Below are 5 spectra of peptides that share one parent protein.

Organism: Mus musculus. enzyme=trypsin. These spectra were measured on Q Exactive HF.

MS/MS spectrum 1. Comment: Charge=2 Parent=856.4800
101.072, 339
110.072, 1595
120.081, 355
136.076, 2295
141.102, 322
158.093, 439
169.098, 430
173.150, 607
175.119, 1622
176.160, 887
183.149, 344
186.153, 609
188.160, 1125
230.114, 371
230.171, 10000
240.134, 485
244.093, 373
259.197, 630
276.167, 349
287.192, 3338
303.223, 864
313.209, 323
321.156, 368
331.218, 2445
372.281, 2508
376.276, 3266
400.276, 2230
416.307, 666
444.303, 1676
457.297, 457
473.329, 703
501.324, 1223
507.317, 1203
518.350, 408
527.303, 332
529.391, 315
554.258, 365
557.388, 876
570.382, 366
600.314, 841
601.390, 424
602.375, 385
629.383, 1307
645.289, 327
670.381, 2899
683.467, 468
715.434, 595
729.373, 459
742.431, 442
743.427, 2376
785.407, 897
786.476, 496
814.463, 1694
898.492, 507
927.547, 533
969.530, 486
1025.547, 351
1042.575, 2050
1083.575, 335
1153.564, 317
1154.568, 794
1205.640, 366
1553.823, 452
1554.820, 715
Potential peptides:
1. [TMT6plex]-GITQNALDYMK[TMT6plex] - 99%
Explained peaks: cleaved tag = 230.171, b1 = 287.192, y1 = 376.276, y3 = 670.381, a2 = 372.281, b5 = 743.427, immonium Y = 136.076, b2 = 400.276, b8 = 1042.575, b6 = 814.463, b4 = 629.383, b3 = 501.324, y2 = 507.317, y4 = 785.407, a3 = 473.329, a1 = 259.197, a5 = 715.434, b7 = 927.547, y5 = 898.492, y6 = 969.530, a4 = 601.390, int(TQ) = 230.114, b9 = 1205.640, b8-NH3 = 1025.547, immonium Q = 101.072, y7 = 1083.575

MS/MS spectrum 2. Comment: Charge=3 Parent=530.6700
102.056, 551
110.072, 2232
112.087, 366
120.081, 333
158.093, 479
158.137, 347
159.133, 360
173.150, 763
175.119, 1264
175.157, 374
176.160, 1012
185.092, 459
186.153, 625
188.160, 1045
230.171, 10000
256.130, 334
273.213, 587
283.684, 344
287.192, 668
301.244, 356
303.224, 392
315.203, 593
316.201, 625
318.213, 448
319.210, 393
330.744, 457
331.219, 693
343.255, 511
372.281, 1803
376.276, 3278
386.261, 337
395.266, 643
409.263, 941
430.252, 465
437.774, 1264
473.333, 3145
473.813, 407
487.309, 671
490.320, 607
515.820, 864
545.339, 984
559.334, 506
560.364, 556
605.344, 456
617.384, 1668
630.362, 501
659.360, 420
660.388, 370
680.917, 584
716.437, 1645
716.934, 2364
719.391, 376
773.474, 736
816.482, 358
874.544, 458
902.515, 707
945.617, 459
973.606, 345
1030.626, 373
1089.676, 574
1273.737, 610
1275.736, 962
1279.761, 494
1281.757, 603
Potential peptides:
1. [TMT6plex]-TK[TMT6plex]EGVGSPK[TMT6plex] - 99%
Explained peaks: cleaved tag = 230.171, y1 = 376.276, y2 = 473.333, y4 = 617.384, b4++ = 437.774, b3++ = 409.263, b6++ = 515.820, y6 = 773.474, y7 = 902.515, b1 = 331.219, b5++ = 487.309, y3 = 560.364, immonium E = 102.056, b7++ = 559.334, a5 = 945.617, b4 = 874.544, a1 = 303.224, b6 = 1030.626, b5 = 973.606

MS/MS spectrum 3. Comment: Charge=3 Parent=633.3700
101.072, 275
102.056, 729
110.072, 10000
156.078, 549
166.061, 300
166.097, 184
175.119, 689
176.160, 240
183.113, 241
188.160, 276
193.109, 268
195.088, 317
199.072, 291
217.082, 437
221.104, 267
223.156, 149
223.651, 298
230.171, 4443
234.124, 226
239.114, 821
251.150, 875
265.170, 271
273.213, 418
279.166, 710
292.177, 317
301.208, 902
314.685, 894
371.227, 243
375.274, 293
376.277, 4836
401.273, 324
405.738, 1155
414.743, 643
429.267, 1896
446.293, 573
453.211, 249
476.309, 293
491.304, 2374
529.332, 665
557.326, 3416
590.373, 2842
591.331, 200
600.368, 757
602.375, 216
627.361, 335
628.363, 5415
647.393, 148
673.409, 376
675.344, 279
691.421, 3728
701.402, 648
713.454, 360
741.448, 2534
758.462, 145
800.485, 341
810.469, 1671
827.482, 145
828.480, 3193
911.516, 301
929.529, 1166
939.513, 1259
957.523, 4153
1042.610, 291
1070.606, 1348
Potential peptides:
1. [TMT6plex]-AQQALSELHTVDK[TMT6plex] - 90%
Explained peaks: immonium H = 110.072, b4 = 628.363, y1 = 376.277, cleaved tag = 230.171, b7 = 957.523, y4 = 691.421, b3 = 557.326, b6 = 828.480, y3 = 590.373, b5 = 741.448, y2 = 491.304, b2 = 429.267, b6-H2O = 810.469, b8 = 1070.606, b7-H2O = 939.513, a7 = 929.529, y5-H2O++ = 405.738, b1 = 301.208, int(LH) = 251.150, int(HT) = 239.114, a4 = 600.368, immonium E = 102.056, a3 = 529.332, y5++ = 414.743, int(SE) = 217.082, a1 = 273.213, y4-H2O = 673.409, a5 = 713.454, a6 = 800.485, prec-H2O+++ = 627.361, a2 = 401.273, a8 = 1042.610, int(SE-H2O) = 199.072, immonium Q = 101.072, int(HT-H2O) = 221.104, int(HTVD) = 453.211, int(LH-CO) = 223.156

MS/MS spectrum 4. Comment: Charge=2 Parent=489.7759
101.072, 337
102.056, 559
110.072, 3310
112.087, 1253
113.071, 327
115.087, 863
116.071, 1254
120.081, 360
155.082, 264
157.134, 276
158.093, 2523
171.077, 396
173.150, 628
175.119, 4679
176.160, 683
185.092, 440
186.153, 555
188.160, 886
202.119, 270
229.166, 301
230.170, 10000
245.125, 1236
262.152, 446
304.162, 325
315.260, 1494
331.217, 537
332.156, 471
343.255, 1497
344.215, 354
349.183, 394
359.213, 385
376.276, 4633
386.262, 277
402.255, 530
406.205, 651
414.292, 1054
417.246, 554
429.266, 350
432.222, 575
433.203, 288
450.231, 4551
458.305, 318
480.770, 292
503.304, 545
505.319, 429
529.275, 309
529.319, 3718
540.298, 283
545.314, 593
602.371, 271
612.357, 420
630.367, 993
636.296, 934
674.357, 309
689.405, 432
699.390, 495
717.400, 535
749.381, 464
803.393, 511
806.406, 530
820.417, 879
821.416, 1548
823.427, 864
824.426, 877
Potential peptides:
1. [TMT6plex]-IADTSSR - 99%
Explained peaks: cleaved tag = 230.170, y1 = 175.119, y4 = 450.231, b3 = 529.319, y1-NH3 = 158.093, b1 = 343.255, a1 = 315.260, immonium R-NH3 = 112.087, y2-NH3 = 245.125, b2 = 414.292, b4 = 630.367, y6 = 636.296, y4-H2O = 432.222, b5 = 717.400, b5-H2O = 699.390, y3-NH3 = 332.156, y2 = 262.152, a5 = 689.405, b4-H2O = 612.357, y3 = 349.183, prec-H2O++ = 480.770, y4-NH3 = 433.203, a4 = 602.371

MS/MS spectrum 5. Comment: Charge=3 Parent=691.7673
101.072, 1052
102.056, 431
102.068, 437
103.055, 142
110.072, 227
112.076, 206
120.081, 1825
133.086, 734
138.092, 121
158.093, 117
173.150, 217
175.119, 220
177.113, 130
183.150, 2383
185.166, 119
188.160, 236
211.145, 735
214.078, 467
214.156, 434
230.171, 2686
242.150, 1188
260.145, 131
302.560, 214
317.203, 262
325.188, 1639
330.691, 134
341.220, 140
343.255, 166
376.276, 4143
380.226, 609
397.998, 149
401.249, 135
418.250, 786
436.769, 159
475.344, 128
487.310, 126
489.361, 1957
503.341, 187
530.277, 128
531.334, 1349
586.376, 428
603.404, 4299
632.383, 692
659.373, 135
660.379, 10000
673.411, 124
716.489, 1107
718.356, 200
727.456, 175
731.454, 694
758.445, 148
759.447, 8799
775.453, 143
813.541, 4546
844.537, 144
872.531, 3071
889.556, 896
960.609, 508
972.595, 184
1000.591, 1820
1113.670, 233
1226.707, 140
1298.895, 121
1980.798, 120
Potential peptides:
1. [TMT6plex]-STLEVLQLFPINIK[TMT6plex] - 99%
Explained peaks: b4 = 660.379, b5 = 759.447, y5 = 813.541, y3 = 603.404, y1 = 376.276, b6 = 872.531, cleaved tag = 230.171, int(PI-CO) = 183.150, y2 = 489.361, immonium F = 120.081, b7 = 1000.591, int(PIN) = 325.188, b3 = 531.334, int(LQ) = 242.150, y4 = 716.489, immonium Q = 101.072, b2 = 418.250, int(PI) = 211.145, a5 = 731.454, a4 = 632.383, y6 = 960.609, int(LQ-CO) = 214.156, immonium E = 102.056, y3-NH3 = 586.376, b1 = 317.203, b8 = 1113.670, a3 = 503.341, a7 = 972.595, a6 = 844.537, int(VLQ) = 341.220

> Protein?
E3 ubiquitin-protein ligase UBR4 (Ubr4, A2AN08).